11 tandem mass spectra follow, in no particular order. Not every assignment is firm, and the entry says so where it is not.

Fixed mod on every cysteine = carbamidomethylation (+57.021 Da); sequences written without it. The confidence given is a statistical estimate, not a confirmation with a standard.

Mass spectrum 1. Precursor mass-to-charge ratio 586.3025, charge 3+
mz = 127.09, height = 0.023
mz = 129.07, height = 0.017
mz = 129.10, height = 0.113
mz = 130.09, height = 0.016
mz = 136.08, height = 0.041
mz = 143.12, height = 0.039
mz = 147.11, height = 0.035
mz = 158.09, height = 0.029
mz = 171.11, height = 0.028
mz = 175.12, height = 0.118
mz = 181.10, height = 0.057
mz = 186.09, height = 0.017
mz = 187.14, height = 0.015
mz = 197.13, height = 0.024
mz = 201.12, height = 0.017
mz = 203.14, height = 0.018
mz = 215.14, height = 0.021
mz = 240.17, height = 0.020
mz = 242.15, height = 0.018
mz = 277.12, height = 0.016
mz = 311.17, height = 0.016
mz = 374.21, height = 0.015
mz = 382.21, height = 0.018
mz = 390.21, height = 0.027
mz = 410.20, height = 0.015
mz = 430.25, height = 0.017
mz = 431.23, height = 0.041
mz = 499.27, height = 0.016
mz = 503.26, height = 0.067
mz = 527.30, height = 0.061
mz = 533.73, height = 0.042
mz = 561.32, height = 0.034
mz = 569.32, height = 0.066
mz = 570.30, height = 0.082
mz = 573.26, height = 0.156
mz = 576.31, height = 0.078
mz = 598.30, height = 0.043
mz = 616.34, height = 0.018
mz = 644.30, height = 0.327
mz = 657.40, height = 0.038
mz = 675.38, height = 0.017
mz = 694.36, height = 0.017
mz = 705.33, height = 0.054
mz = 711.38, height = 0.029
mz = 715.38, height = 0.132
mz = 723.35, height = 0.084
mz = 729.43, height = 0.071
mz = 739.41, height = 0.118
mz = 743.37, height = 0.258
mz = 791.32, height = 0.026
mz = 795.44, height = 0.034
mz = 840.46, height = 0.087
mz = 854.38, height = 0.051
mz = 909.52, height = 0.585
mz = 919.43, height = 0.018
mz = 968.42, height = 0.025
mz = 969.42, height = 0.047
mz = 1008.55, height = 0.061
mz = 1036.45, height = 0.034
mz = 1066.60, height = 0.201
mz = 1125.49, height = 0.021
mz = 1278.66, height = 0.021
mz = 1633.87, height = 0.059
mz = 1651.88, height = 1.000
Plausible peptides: not identified

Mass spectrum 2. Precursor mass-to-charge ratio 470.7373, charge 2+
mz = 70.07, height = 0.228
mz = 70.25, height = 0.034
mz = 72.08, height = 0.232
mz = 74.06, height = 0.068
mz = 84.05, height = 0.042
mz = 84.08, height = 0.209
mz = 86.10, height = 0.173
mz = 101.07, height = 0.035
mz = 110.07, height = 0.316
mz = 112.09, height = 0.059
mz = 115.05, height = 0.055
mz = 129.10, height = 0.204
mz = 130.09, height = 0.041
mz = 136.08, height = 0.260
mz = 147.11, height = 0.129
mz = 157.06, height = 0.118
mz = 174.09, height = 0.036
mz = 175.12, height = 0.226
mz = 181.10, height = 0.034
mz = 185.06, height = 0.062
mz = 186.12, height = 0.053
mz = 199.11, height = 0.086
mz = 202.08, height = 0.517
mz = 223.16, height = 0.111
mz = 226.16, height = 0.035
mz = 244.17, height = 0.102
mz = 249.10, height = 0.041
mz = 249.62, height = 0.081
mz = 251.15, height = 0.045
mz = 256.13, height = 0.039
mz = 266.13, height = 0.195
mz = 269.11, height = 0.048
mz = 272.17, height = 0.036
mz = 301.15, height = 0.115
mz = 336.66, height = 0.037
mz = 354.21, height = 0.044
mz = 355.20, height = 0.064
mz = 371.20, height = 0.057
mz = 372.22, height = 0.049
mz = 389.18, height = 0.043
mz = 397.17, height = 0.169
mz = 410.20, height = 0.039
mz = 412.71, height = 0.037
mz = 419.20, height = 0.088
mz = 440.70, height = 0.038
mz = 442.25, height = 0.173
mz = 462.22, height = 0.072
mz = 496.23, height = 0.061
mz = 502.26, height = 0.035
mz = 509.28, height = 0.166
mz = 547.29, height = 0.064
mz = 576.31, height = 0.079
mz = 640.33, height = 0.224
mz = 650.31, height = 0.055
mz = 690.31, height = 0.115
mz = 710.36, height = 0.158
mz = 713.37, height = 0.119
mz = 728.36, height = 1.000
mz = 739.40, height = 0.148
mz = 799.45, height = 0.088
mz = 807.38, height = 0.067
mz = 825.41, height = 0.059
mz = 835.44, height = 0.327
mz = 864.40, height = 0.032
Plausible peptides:
  SNVMHQPK: 0.95
PTMs: none
Elemental formula: C39H65N13O12S
Error: +0.4 ppm
Cleavages seen: 6 of 7
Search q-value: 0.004
From protein: Ribosomal protein uS12 methylthiotransferase RimO (rimO, A0A7H8UIW2)
Location: 2-9
Species: Enterobacter cloacae
Order not fixed by the main ion series: S1-N2
Ion assignments: {"b2": 202.08, "Imm-H": 110.07, "Imm-V": 72.08, "Imm-P": 70.07, "y5": 640.33, "Imm-K-NH3": 84.08, "y1-H2O": 129.10, "internal MHQ": 397.17, "y4": 509.28, "y6": 739.40, "y1": 147.11, "b3": 301.15, "y2": 244.17, "prec-NH3^2": 462.22, "y3-NH3": 355.20, "b2-NH3": 185.06, "internal VMHQ": 496.23, "y3": 372.22, "y3-H2O": 354.21, "Imm-Q-NH3": 84.05, "y1-NH3": 130.09, "a2": 174.09, "Imm-Q": 101.07, "y2-H2O": 226.16}

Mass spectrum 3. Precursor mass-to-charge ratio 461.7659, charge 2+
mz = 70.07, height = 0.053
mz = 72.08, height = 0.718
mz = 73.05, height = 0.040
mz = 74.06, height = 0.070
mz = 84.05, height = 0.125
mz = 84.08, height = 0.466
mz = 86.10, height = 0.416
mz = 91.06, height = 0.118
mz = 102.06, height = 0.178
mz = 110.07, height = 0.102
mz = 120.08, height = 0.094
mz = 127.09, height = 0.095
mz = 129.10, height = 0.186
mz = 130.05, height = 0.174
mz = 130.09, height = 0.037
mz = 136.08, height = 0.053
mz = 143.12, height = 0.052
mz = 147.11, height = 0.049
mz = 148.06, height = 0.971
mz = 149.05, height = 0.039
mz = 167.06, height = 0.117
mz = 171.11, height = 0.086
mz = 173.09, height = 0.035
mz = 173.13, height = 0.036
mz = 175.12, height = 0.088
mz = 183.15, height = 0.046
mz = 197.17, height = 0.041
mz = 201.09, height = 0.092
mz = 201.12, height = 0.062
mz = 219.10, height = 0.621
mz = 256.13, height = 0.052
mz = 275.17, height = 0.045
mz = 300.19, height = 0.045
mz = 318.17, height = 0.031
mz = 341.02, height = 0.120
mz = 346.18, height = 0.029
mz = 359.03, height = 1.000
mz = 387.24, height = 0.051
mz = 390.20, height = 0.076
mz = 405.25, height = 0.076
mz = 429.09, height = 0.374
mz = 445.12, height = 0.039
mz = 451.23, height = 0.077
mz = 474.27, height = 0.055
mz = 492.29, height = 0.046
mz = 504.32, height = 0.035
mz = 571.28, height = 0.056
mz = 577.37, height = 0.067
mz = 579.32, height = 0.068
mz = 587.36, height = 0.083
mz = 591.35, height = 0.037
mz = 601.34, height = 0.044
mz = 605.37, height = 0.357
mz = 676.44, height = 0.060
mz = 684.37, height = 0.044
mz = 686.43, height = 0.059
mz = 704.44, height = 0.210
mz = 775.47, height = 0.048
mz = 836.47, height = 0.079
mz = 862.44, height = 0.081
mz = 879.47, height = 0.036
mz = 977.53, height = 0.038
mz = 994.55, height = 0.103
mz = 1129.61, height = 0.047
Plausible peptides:
  KYISIVAE: 0.90
PTMs: none
Elemental formula: C43H71N9O13
Error: +0.1 ppm
Cleavages seen: 5 of 7
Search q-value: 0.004
From protein: Large ribosomal subunit protein bL27 (rpmA, A0A7H8UFN0)
Location: 78-85
Species: Enterobacter cloacae
Order not fixed by the main ion series: K1-I3
Ion assignments: {"y1": 148.06, "Imm-V": 72.08, "y2": 219.10, "Imm-K-NH3": 84.08, "Imm-L/I": 86.10, "b5": 605.37, "b6": 704.44, "Imm-E": 102.06, "y1-H2O": 130.05, "Imm-E-H2O": 84.05, "y2-H2O": 201.09, "internal VA": 171.11, "b5-H2O": 587.36, "b3": 405.25, "a5": 577.37, "internal IS": 201.12, "a6": 676.44, "b6-H2O": 686.43, "b4-H2O": 474.27, "Imm-Y": 136.08, "internal VA-CO": 143.12, "b3-H2O": 387.24, "b7": 775.47, "b4": 492.29, "internal SIV": 300.19, "internal IS-CO": 173.13, "y3": 318.17}

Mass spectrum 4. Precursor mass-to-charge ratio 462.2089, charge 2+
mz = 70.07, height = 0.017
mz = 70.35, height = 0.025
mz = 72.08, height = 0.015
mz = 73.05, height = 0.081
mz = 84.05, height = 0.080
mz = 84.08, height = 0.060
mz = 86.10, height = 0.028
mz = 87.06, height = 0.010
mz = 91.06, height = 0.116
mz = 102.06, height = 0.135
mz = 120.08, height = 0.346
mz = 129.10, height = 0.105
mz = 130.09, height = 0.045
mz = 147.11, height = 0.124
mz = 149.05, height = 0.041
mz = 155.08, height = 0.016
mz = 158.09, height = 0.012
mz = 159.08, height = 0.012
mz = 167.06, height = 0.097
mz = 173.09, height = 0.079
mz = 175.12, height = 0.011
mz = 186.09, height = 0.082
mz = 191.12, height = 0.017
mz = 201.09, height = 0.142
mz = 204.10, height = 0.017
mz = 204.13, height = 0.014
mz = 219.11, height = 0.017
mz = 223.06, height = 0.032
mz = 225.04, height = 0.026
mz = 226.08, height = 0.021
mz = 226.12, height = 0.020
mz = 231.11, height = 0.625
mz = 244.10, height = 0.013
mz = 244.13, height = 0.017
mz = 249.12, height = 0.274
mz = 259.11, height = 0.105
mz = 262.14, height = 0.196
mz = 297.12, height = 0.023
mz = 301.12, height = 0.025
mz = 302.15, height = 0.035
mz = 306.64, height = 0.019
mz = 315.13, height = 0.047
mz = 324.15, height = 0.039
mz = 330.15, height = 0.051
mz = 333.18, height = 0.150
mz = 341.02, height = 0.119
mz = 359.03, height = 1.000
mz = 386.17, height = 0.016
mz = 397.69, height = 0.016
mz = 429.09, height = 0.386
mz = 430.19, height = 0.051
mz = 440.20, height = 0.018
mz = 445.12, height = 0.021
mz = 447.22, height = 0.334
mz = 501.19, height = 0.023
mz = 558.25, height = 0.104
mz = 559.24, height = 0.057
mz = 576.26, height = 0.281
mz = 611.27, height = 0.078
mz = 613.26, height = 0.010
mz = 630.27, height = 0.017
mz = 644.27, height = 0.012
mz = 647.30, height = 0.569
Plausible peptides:
  EFAENADK: 0.99
PTMs: none
Elemental formula: C39H58N10O16
Error: +0.0 ppm
Cleavages seen: 7 of 7
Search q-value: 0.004
Order not fixed by the main ion series: none
Ion assignments: {"y6": 647.30, "Imm-F": 120.08, "y4": 447.22, "y5": 576.26, "a2": 249.12, "y2": 262.14, "y3": 333.18, "internal AE": 201.09, "a1": 102.06, "y1": 147.11, "y1-H2O": 129.10, "b2-H2O": 259.11, "y5-H2O": 558.25, "internal NA": 186.09, "Imm-E-H2O": 84.05, "internal AE-CO": 173.09, "Imm-K-NH3": 84.08, "y5-NH3": 559.24, "y4-NH3": 430.19, "b3-H2O": 330.15, "internal AEN": 315.13, "y1-NH3": 130.09, "y6^2": 324.15, "internal NAD": 301.12, "internal AEN-H2O": 297.12, "internal EN-H2O": 226.08, "internal FA": 219.11, "y6-NH3": 630.27, "internal FA-CO": 191.12, "y2-H2O": 244.13, "internal AENA": 386.17, "y7^2": 397.69, "internal EN": 244.10, "internal NA-CO": 158.09, "b6-H2O": 644.27, "Imm-N": 87.06}

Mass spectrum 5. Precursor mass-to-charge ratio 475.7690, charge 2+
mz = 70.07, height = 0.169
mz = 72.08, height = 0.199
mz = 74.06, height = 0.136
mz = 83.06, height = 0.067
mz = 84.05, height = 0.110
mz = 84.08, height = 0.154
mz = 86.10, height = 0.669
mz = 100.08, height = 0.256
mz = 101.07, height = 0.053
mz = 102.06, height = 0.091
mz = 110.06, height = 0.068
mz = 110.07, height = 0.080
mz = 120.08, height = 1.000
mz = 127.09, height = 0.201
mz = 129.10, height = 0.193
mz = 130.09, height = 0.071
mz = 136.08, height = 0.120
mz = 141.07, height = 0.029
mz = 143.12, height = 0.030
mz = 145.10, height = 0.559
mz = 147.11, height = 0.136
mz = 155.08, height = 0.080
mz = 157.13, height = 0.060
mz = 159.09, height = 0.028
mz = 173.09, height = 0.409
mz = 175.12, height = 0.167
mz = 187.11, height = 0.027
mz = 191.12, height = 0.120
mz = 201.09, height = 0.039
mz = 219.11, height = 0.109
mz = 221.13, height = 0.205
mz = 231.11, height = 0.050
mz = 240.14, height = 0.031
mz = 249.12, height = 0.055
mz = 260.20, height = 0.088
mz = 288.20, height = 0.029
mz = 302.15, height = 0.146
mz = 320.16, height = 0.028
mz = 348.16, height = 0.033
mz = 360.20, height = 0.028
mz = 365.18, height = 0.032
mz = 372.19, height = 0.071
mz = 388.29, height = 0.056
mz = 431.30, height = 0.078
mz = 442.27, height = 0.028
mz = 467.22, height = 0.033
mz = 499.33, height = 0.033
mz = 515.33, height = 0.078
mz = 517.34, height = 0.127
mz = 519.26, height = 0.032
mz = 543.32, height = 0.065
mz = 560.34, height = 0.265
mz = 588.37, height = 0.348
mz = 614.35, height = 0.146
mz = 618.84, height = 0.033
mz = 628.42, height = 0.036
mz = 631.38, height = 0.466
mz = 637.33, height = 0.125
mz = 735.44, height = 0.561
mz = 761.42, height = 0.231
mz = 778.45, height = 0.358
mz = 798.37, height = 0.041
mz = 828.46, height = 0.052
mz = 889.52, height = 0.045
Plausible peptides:
  ATFENKLK: 0.60
  ATFNEKLK: 0.25
  other: 0.15
Two adjacent residues could be the other way round.
Ion assignments (top candidate): {"Imm-F": 120.08, "Imm-L/I": 86.10, "a2": 145.10, "y5": 631.38, "b2": 173.09, "y6": 778.45, "y6-NH3": 761.42, "internal TF-CO": 221.13, "y1-H2O": 129.10, "Imm-K-NH3": 84.08, "b3-H2O": 302.15, "y5-NH3": 614.35, "y1": 147.11, "Imm-T": 74.06, "Imm-E-H2O": 84.05, "Imm-E": 102.06, "y2": 260.20, "b2-H2O": 155.08, "y1-NH3": 130.09, "internal ENK": 372.19, "y3": 388.29, "internal TF": 249.12, "internal TF-H2O": 231.11, "internal FENK": 519.26, "b3": 320.16}

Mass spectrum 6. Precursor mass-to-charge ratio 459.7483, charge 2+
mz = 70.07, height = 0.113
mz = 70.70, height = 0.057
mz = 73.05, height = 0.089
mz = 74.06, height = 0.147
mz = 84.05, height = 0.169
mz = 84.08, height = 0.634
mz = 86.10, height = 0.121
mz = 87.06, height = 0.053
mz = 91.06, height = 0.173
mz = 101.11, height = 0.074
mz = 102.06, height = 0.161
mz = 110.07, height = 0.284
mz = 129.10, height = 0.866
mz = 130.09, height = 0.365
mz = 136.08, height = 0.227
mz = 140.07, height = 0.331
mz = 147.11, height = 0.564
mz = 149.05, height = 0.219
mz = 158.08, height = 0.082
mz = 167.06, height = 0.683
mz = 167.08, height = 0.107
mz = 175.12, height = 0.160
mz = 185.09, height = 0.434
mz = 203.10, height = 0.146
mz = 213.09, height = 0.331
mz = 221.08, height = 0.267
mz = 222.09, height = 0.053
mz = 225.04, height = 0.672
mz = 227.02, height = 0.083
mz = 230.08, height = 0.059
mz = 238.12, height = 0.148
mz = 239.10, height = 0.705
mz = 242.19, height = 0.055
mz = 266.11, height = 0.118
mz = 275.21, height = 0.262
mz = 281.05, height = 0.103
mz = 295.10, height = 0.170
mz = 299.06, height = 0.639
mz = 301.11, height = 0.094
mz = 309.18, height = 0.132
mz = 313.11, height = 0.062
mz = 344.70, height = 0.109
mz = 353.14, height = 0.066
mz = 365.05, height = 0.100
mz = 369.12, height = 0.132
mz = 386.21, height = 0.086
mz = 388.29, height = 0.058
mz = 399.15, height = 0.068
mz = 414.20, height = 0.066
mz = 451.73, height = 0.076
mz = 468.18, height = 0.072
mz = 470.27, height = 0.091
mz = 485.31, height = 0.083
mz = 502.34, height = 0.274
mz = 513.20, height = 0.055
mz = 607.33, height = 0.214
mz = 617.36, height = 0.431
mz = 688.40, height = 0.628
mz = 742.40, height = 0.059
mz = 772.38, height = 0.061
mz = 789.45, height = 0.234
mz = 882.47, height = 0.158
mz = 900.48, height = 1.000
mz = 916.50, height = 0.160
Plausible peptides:
  ETADNLKK: 0.98
PTMs: none
Elemental formula: C38H67N11O15
Error: +0.3 ppm
Cleavages seen: 7 of 7
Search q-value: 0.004
From protein: Protein translocase subunit SecY (secY, A0A094ZRG1)
Location: 341-348
Species: Enterobacter cloacae
Order not fixed by the main ion series: none
Ion assignments: {"y1-H2O": 129.10, "Imm-K-NH3": 84.08, "y6": 688.40, "y1": 147.11, "y5": 617.36, "y1-NH3": 130.09, "b2-H2O": 213.09, "y4": 502.34, "y2": 275.21, "y7": 789.45, "Imm-E-H2O": 84.05, "a1": 102.06, "Imm-T": 74.06, "a2": 203.10, "y5^2": 309.18, "Imm-L/I": 86.10, "y6^2": 344.70, "internal ADN": 301.11, "y4-NH3": 485.31, "Imm-K": 101.11, "b4-H2O": 399.15, "internal ADNL": 414.20, "b7": 772.38, "y3": 388.29, "b5-H2O": 513.20, "Imm-N": 87.06}

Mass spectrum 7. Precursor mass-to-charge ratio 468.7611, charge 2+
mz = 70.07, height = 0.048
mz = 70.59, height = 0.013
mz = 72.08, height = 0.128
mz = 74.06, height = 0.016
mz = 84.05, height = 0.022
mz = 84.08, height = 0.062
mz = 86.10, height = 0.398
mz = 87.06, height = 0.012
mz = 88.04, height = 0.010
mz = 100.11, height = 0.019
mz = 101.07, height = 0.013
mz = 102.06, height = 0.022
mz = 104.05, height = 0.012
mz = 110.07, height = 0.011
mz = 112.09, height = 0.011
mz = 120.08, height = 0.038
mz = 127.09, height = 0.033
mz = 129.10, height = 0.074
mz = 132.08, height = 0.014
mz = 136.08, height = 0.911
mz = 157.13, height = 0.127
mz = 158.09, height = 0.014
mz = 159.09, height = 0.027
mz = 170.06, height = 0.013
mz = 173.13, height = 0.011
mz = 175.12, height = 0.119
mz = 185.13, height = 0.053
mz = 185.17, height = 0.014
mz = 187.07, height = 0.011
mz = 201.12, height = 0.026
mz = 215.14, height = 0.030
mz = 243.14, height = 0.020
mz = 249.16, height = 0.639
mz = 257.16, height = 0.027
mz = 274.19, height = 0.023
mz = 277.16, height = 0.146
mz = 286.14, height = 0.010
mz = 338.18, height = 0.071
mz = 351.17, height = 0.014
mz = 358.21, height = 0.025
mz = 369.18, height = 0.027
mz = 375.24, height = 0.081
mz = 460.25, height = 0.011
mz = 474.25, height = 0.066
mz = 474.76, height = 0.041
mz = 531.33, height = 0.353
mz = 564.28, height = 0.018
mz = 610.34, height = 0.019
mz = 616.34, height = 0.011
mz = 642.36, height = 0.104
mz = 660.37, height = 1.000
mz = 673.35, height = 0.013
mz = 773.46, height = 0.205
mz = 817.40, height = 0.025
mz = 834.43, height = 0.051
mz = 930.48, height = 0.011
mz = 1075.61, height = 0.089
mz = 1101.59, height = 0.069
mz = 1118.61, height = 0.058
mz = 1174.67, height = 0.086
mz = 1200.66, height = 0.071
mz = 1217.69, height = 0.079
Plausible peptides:
  YLEGVTVR: 0.95
PTMs: none
Elemental formula: C42H69N11O13
Error: +0.0 ppm
Cleavages seen: 6 of 7
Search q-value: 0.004
Order not fixed by the main ion series: G4-V5
Ion assignments: {"y6": 660.37, "Imm-Y": 136.08, "a2": 249.16, "Imm-L/I": 86.10, "y5": 531.33, "y7": 773.46, "b2": 277.16, "Imm-V": 72.08, "y1": 175.12, "y6-H2O": 642.36, "y3": 375.24, "internal LE-CO": 215.14, "y2-NH3": 257.16, "internal VT": 201.12, "y3-NH3": 358.21, "y2": 274.19, "Imm-E-H2O": 84.05, "Imm-E": 102.06, "internal LE": 243.14, "Imm-T": 74.06, "y1-NH3": 158.09, "internal VT-CO": 173.13, "prec-NH3^2": 460.25, "Imm-R-NH3": 112.09, "internal EG": 187.07, "internal EGV": 286.14}

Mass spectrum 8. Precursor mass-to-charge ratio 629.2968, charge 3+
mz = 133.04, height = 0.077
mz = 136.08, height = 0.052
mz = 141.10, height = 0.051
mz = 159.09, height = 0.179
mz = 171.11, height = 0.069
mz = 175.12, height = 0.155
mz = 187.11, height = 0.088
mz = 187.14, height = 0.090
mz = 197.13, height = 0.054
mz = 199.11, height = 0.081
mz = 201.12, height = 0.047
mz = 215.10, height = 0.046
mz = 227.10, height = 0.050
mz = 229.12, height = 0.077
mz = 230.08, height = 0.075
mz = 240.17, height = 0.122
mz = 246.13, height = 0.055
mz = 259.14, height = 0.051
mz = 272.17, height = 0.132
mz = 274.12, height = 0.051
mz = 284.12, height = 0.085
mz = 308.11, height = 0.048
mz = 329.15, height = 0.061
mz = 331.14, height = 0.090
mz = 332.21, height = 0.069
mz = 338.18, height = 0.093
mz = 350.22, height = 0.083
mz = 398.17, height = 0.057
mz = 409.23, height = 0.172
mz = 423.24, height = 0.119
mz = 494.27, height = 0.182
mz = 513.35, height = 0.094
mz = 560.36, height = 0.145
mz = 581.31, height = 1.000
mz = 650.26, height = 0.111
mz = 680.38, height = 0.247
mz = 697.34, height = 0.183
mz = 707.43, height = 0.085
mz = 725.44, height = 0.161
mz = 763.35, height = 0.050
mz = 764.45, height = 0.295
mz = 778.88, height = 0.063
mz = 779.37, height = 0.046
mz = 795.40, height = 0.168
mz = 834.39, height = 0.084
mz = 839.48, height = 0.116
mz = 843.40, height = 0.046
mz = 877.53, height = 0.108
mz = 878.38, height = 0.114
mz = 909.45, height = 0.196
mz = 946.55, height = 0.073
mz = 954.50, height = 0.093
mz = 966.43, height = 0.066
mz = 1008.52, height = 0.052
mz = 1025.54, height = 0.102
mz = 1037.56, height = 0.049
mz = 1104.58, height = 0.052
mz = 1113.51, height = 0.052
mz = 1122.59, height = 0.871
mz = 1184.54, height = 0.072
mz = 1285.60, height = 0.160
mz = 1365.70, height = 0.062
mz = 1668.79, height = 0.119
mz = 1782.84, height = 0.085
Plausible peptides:
  LDFCNLDVNDVSAFTR: 0.90
PTMs: only the fixed ones
Elemental formula: C81H124N22O28S
Error: +0.5 ppm
Cleavages seen: 11 of 15
Order not fixed by the main ion series: L1-D2, F3-N5, F14-T15
Ion assignments: {"y5": 581.31, "y6": 680.38, "y8": 909.45, "y4": 494.27, "y7": 795.40, "y1": 175.12, "y3": 423.24, "b7": 878.38, "b5": 650.26, "Imm-C(cam)": 133.04, "b2": 229.12, "internal DVN": 329.15, "y9": 1008.52, "y2-NH3": 259.14, "b6": 763.35, "a2": 201.12}

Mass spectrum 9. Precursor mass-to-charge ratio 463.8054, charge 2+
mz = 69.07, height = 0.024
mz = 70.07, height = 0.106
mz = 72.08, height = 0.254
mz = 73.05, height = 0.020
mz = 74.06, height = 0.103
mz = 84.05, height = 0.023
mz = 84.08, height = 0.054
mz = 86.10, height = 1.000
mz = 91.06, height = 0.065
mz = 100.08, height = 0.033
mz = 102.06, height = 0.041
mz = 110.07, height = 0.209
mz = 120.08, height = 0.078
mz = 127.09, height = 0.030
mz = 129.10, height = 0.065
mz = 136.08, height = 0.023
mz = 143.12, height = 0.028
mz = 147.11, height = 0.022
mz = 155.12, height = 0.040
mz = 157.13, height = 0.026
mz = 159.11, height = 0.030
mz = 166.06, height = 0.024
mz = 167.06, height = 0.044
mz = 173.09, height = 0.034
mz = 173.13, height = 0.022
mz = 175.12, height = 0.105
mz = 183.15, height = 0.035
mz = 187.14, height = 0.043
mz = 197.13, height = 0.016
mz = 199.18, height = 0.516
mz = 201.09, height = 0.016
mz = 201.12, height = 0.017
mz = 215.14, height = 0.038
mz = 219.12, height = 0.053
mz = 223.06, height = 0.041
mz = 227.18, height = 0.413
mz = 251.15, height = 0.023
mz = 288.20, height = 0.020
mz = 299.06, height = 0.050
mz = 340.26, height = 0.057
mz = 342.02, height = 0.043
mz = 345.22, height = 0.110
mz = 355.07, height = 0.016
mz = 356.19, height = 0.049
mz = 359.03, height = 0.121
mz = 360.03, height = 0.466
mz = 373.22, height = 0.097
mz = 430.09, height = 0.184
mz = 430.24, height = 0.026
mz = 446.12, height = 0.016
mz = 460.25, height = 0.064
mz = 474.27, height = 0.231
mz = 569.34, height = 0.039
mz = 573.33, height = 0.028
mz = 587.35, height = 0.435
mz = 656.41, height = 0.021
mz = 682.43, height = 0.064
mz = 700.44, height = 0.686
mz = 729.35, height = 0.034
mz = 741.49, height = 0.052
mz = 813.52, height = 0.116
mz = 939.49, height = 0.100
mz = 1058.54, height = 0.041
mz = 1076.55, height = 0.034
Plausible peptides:
  ILILTPTR: 0.95
PTMs: none
Elemental formula: C43H79N11O11
Error: +0.2 ppm
Cleavages seen: 6 of 7
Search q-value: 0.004
Order not fixed by the main ion series: P6-T7
Ion assignments: {"Imm-L/I": 86.10, "y6": 700.44, "a2": 199.18, "y5": 587.35, "b2": 227.18, "y4": 474.27, "y7": 813.52, "Imm-P": 70.07, "y1": 175.12, "Imm-T": 74.06, "y3": 373.22, "y6-H2O": 682.43, "b3": 340.26, "y3-NH3": 356.19, "internal LT-CO": 187.14, "y5-H2O": 569.34, "internal LT": 215.14, "internal LT-H2O": 197.13}

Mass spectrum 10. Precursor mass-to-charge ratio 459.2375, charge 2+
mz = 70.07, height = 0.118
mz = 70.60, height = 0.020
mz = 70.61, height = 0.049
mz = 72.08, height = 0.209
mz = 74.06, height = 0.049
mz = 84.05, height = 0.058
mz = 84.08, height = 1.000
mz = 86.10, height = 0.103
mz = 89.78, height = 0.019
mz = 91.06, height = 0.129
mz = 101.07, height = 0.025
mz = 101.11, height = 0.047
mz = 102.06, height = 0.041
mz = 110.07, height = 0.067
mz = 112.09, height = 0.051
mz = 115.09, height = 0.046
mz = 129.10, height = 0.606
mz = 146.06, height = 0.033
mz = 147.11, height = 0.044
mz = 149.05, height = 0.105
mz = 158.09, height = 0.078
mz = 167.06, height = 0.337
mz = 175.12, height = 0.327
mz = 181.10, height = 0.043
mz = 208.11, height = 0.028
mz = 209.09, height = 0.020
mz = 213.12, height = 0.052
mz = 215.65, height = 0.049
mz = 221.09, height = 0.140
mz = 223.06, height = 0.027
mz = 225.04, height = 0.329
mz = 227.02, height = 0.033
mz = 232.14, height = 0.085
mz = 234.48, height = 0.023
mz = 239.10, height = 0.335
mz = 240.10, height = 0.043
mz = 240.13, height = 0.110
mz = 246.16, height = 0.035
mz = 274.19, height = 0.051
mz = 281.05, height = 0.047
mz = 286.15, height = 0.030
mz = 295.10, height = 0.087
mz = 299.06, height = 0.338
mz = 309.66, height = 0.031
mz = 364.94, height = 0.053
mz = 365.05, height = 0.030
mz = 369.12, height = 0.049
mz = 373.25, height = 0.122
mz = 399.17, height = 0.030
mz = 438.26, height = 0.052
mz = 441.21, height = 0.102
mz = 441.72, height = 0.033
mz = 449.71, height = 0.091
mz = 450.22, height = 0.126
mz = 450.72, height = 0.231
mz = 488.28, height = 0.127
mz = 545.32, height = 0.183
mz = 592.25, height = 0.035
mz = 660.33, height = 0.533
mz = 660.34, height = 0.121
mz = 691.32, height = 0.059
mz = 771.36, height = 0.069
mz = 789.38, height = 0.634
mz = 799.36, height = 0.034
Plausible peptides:
  KEGDDVVR: 0.95
PTMs: none
Elemental formula: C37H64N12O15
Error: -1.0 ppm
Cleavages seen: 6 of 7
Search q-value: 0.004
Order not fixed by the main ion series: G3-D4
Ion assignments: {"Imm-K-NH3": 84.08, "y7": 789.38, "y6": 660.33, "y1": 175.12, "Imm-V": 72.08, "y4": 488.28, "y3": 373.25, "b2-H2O": 240.13, "y1-NH3": 158.09, "y7-H2O": 771.36, "Imm-E-H2O": 84.05, "Imm-R-NH3": 112.09, "y2": 274.19, "a1": 101.11, "Imm-E": 102.06}

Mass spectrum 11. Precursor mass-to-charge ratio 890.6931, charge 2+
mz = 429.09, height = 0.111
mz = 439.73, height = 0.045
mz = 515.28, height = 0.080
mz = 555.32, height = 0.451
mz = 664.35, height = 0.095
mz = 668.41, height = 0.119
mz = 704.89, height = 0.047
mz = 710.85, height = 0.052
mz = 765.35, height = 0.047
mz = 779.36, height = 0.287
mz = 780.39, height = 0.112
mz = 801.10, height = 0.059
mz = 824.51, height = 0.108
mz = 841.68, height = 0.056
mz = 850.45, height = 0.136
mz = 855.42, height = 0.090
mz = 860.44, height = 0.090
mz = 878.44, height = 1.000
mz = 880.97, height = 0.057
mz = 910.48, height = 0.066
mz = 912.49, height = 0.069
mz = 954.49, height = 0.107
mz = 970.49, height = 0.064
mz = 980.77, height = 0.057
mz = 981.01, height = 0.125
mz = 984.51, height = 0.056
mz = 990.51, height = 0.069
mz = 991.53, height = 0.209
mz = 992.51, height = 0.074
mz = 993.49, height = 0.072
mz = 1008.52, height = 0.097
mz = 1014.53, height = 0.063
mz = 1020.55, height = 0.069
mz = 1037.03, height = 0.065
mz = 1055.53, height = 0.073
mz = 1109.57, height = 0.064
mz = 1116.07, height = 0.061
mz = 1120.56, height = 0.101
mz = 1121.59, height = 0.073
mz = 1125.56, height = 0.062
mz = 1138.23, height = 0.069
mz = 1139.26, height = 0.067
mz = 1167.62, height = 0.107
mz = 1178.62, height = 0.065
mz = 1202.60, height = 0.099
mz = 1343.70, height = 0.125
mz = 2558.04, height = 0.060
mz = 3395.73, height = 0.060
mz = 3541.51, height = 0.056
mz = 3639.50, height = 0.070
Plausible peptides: unknown

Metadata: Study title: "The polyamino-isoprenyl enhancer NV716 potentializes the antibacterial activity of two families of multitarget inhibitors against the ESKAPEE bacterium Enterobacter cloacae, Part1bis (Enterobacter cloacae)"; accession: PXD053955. The sample under study is from Enterobacter cloacae. Proteins were cut into peptides with trypsin. These spectra were measured on Q Exactive Plus. Fragments with a clear isotope pattern were recalculated as singly charged ions.